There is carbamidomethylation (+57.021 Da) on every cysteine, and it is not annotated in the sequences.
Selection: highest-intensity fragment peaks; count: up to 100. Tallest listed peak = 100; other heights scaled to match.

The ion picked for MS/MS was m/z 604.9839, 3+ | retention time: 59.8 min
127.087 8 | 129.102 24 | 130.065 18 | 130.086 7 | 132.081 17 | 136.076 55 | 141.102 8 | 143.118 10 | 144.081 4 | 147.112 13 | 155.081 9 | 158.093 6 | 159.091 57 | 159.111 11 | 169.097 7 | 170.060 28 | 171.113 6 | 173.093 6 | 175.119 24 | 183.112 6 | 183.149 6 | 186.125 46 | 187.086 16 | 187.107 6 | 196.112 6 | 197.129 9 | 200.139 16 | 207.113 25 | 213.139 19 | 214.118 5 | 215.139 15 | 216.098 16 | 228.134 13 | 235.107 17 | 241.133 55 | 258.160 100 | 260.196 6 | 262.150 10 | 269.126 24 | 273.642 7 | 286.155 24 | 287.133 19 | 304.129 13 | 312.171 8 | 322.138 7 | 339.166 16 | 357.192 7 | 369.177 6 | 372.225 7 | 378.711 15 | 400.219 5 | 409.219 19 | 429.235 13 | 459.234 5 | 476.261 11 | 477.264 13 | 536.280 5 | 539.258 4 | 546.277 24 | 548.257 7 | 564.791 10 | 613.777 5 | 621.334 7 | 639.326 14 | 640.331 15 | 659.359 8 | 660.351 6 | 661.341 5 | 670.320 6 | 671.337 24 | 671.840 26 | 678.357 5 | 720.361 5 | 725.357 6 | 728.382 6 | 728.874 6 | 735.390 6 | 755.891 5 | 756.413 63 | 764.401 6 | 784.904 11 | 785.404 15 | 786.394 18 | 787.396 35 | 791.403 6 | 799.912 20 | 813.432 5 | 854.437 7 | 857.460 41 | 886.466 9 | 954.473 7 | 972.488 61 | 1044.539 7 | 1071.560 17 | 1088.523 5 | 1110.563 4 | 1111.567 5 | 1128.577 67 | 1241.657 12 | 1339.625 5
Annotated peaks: 143.118: internal VA-CO | 155.081: internal AT-H2O | 158.093: y1-NH3 | 159.091: Imm-W | 171.113: internal VA | 173.093: internal AT | 175.119: y1 | 200.139: internal NL-CO | 216.098: internal TN | 228.134: internal NL | 258.160: a2 | 262.150: y2 | 269.126: internal ATN-H2O | 273.642: y4^2 | 286.155: b2 | 287.133: internal ATN | 357.192: b3 | 378.711: y6^2 | 400.219: internal ATNL | 409.219: y3 | 429.235: y7^2 | 536.280: y9^2 | 546.277: y4 | 564.791: y10^2 | 621.334: y11^2 | 659.359: y5 | 678.357: y12^2 | 720.361: y13-NH3^2 | 725.357: b7-NH3 | 728.874: y13^2 | 755.891: y14-NH3^2 | 756.413: y6 | 764.401: y14^2 | 857.460: y7 | 954.473: y8-H2O | 972.488: y8 | 1071.560: y9 | 1110.563: y10-H2O | 1111.567: y10-H2O+i | 1128.577: y10 | 1241.657: y11
First choice: WVATNLGVDTPLHFSR
How sure: very high
Modifications: none; Calculated monoisotopic mass: 1811.9319 Da; Error: -1.1 ppm; Matched intensity: 49%; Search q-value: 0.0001; Observed mass: 1811.930 Da
Likely also present: YASVFYGPFR/2 at m/z 603.80, with 235.107: b2 | 322.138: b3 | 476.261: y4 | 639.326: y5 | 786.394: y6

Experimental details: Material from Moorella thermoacetica ATCC 39073 was analysed. Conditions of this sample: strain: ATCC 39073; material: spores; treatment: sporulation at 55 °C; medium: meat liver agar; extract: total spore protein extract. Protease: trypsin. Data were collected with HCD fragmentation on Exactive Plus.